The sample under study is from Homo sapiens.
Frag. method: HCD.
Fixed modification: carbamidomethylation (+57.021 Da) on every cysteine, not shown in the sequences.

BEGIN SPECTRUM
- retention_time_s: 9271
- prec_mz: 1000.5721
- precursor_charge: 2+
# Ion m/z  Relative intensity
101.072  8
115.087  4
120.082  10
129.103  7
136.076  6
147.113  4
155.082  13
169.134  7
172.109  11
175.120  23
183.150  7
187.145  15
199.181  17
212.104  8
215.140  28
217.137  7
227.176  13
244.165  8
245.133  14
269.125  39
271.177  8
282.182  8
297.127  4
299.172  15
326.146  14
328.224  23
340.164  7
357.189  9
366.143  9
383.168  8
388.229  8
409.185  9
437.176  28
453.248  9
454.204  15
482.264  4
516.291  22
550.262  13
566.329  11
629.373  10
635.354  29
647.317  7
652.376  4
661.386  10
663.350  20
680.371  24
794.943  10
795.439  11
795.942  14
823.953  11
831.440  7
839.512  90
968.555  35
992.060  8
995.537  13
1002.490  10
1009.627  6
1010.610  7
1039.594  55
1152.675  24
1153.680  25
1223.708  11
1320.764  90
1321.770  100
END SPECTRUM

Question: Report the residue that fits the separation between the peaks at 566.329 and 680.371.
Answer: Gap 114.042: asparagine (N), residue mass 114.043.

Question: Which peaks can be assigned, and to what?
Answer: 175.120 is y1 +R, 388.229 is y3 +NV, 516.291 is y4 +Q, 629.373 is y5 +I, 839.512 is y7 +PL, 968.555 is y8 +E, 1039.594 is y9 +A, 1152.675 is y10 +L, 1223.708 is y11 +A, 1320.764 is y12 +P, 794.943 is y15++ +PGN, 227.176 is b2 +LI, 566.329 is b7, 680.371 is b8 +N, 652.376 is y12-NH3++, 663.350 is b8-NH3, 831.440 is b10-NH3, 199.181 is a2, 992.060 is prec-NH3++, 155.082 is int(GP), 212.104 is int(NP), 269.125 is int(PGN), 282.182 is int(PAL), 299.172 is int(IAGG), 326.146 is int(GPGN), 340.164 is int(GNPA), 482.264 is int(PALAE), 101.072 is Imm-Q, 795.439 is y15++ M+1, 795.942 is y15++ M+2, 1153.680 is y10 M+1, 1321.770 is y12 M+1

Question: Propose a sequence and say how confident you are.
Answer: LIAGGPGNPALAEPLIQNVR (0.99)

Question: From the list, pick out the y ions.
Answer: y1, y3, y4, y5, y7, y8, y9, y10, y11, y12 and y15.

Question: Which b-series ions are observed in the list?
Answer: b2, b7 and b8.

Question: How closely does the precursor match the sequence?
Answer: Calculated m/z: 1000.5680; error: +4.1 ppm.